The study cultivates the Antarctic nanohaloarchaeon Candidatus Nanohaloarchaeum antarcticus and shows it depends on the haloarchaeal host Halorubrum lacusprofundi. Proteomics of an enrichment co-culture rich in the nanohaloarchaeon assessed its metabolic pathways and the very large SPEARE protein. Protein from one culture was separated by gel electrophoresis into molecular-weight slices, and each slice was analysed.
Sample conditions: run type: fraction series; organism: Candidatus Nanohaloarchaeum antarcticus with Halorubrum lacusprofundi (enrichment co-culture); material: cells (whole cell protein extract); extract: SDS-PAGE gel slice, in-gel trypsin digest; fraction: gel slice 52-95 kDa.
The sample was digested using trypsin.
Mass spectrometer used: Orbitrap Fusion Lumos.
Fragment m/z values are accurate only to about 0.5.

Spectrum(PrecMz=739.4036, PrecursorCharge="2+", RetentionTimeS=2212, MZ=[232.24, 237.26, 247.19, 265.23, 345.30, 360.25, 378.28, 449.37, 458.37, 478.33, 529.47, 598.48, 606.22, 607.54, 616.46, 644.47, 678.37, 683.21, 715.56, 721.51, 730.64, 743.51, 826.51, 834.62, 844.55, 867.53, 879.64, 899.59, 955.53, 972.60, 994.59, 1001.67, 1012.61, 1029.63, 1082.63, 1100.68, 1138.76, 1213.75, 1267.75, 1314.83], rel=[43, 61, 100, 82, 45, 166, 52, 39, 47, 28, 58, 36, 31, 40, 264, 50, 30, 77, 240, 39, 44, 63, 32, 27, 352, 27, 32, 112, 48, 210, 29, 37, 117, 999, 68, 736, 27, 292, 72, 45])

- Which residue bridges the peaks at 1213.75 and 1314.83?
  That is a gap of 101.08, so it matches threonine (T) (residue mass 101.05).

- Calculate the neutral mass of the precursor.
  1476.793 Da, calculated as (m/z − 1.00728) × 2.

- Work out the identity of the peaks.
  232.24	y2
345.30	y3
458.37	y4
529.47	y5
616.46	y6
715.56	y7
844.55	y8
972.60	y9
1029.63	y10
1100.68	y11
1213.75	y12
607.54	y12^2+
1314.83	y13
265.23	b2
378.28	b3
449.37	b4
598.48	y6-18
826.51	y8-18
955.53	y9-17
1012.61	y10-17
1082.63	y11-18
247.19	b2-18
360.25	b3-18
237.26	a2
478.33	a5
730.64	p-18^2+

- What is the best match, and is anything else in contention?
  1. YTLAGQEVSALLGR - firm, 99%

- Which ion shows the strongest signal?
  m/z 1029.63 corresponds to y10, i.e. the last 10 residues (GQEVSALLGR), charge 1+.